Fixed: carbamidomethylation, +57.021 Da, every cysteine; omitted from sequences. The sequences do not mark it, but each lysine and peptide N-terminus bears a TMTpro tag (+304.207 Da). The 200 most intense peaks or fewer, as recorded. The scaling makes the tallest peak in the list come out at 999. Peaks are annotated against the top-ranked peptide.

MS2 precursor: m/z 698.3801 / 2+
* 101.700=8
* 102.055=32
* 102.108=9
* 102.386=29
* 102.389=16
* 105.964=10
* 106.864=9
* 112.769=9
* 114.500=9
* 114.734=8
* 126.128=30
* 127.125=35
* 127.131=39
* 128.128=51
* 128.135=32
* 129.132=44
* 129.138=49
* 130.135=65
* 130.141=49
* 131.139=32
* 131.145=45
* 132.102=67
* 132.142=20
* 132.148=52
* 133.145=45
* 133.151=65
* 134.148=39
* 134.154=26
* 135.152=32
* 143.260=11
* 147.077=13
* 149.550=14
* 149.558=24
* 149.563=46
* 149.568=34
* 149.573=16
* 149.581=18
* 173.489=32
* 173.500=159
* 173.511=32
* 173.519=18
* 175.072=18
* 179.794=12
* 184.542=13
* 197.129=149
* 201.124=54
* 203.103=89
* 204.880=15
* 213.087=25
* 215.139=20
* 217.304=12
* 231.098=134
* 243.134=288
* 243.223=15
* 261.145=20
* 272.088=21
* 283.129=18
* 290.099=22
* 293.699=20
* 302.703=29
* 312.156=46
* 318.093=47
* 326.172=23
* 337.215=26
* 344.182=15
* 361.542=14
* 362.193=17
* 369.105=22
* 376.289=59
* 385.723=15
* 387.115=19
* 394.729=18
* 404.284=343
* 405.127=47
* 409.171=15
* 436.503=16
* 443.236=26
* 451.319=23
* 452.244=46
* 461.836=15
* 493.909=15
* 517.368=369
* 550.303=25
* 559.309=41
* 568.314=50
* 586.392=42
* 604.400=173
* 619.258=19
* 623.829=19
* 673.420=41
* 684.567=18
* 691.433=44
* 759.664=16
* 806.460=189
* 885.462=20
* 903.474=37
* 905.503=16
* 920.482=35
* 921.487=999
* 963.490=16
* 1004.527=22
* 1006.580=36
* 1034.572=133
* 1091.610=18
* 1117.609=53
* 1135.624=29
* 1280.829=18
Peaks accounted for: y2 at 261.145; y3 at 362.193; b1 at 404.284; b2 at 517.368; b3 at 604.400; b4 at 691.433; b5 at 806.460; b6 at 921.487; b7 at 1034.572; b8 at 1135.624; y2-H2O at 243.134; y3-H2O at 344.182; b3-H2O at 586.392; b4-H2O at 673.420; b6-H2O at 903.474; b8-H2O at 1117.609; a1 at 376.289; a7 at 1006.580; int(SS-CO) at 147.077; int(SS) at 175.072; int(LT-H2O) at 197.129; int(IS) at 201.124; int(TE-CO) at 203.103; int(TE-H2O) at 213.087; int(LT) at 215.139; int(TE) at 231.098; int(SSD-H2O) at 272.088; int(SSD) at 290.099; int(SDD) at 318.093; int(SSDD) at 405.127; imm(E) at 102.055; reporter ion at 126.128; reporter ion at 127.125; reporter ion at 127.131; reporter ion at 128.128; reporter ion at 128.135; reporter ion at 129.132; reporter ion at 129.138; reporter ion at 130.135; reporter ion at 130.141; reporter ion at 131.139; reporter ion at 131.145; reporter ion at 132.142; reporter ion at 132.148; reporter ion at 133.145; reporter ion at 133.151; reporter ion at 134.148; reporter ion at 134.154; reporter ion at 135.152
Sequences that fit:
1. VISSDDLTEL	firm, 99%
Precursor mass error: -0.6 ppm
Species: Mus musculus

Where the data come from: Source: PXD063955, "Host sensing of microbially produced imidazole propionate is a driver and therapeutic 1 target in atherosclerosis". The sample under study is from Mus musculus. Proteolytic enzyme: trypsin. Instrument: Orbitrap Fusion (fragmentation by HCD).